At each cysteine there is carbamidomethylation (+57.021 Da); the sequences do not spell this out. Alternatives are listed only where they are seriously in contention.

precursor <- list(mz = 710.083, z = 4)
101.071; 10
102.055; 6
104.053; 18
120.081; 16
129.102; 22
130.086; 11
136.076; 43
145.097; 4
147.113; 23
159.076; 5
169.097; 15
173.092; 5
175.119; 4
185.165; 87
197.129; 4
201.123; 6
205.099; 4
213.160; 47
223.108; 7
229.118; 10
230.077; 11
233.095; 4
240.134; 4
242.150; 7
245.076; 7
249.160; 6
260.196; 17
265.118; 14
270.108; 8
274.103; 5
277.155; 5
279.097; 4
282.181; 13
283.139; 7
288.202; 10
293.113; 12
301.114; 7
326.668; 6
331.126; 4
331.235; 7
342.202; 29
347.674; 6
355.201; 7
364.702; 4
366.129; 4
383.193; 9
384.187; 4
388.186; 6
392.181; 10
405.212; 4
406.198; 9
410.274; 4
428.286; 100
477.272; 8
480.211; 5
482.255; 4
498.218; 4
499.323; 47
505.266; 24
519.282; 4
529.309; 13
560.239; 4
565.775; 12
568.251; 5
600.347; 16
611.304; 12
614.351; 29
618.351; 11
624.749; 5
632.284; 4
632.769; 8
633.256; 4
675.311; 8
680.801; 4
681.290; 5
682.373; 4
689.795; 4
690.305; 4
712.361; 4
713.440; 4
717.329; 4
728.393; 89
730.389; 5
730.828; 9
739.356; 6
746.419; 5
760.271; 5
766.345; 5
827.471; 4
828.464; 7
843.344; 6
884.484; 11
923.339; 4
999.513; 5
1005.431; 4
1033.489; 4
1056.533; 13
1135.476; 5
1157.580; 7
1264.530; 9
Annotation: 147.113 [y1], 260.196 [y2], 331.235 [y3], 428.286 [y4], 499.323 [y5], 614.351 [y6], 728.393 [y7], 364.702 [y7^2+], 884.484 [y9], 999.513 [y10], 1056.533 [y11], 1157.580 [y12], 213.160 [b2], 342.202 [b3], 505.266 [b4], 618.351 [b5], 1264.530 [b10], 129.102 [y1-H2O], 130.086 [y1-NH3], 410.274 [y4-H2O], 185.165 [a2], 477.272 [a4], 145.097 [int TA-CO], 159.076 [int TG], 169.097 [int AP], 173.092 [int TA], 201.123 [int VE-CO], 205.099 [int MT-CO], 229.118 [int VE], 230.077 [int ND], 233.095 [int MT], 240.134 [int APA], 242.150 [int LQ], 249.160 [int YL-CO], 265.118 [int EY-CO], 274.103 [int TGD], 277.155 [int YL], 282.181 [int PAL], 293.113 [int EY], 301.114 [int NDA], 331.126 [int TGDG], 388.186 [int EYL-H2O], 392.181 [int VEY], 405.212 [int YLQ], 406.198 [int EYL], 101.071 [imm. Q], 102.055 [imm. E], 104.053 [imm. M], 136.076 [imm. Y]
Call: IVEYLQSYDEITAMTGDGVNDAPALK and an aluminium ion in place of three protons (+23.958 Da), position not fixed by the fragments
Estimated confidence: 90%
Source protein: Sarcoplasmic/endoplasmic reticulum calcium ATPase 1 (Atp2a1, Q8R429); Residues: 687-712; Species: Mus musculus

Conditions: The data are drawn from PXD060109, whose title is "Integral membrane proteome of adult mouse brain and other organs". organism=Mus musculus. Recorded for this sample: genotype: wild type; material: skeletal muscle; extract: integral membrane fraction (carbonate-extracted); time: adult. Proteolytic enzyme: trypsin.